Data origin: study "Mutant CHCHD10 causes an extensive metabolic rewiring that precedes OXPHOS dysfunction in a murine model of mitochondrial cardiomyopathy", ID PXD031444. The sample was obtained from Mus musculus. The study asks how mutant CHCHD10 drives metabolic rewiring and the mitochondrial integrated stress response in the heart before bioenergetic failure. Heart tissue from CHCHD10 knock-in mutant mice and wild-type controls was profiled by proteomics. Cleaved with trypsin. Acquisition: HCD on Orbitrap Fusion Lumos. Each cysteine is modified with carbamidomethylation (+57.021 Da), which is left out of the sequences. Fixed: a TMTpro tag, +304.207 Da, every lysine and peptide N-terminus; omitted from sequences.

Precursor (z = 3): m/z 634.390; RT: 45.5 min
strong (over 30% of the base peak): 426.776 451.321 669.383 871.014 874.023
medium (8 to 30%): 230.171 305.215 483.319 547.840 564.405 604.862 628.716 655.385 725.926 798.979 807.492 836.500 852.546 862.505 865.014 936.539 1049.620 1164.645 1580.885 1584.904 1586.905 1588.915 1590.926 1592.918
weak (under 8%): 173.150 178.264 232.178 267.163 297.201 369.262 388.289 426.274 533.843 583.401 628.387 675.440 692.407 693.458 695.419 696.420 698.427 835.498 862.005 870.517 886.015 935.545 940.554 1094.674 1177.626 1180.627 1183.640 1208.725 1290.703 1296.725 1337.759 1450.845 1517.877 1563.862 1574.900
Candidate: KDLENEIK
Confidence in the match: very strong
Runners-up: none
Modified residues: only the fixed ones
Chemical formula: C66[13C]21H148N14[15N]6O25
Monoisotopic mass: 1900.1451 Da
Explained intensity: 41%
Bond coverage: 7 of 7
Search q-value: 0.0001
Organism: Mus musculus
Order not shown by the fragments: none
Fragment assignments:
whole tag 305.215
b1^2+ 369.262
b2^2+ 426.776
y1 451.321
b3^2+ 483.319
b4^2+ 547.840
y2 564.405
b5^2+ 604.862
p-H2O^3+ 628.387
p-NH3^3+ 628.716
b6^2+ 669.383
y3-H2O 675.440
b7^2+ 725.926
y4 807.492
b2 852.546
y5 936.539
y6 1049.620
b4 1094.674
y7 1164.645
b5 1208.725
b6 1337.759
b7 1450.845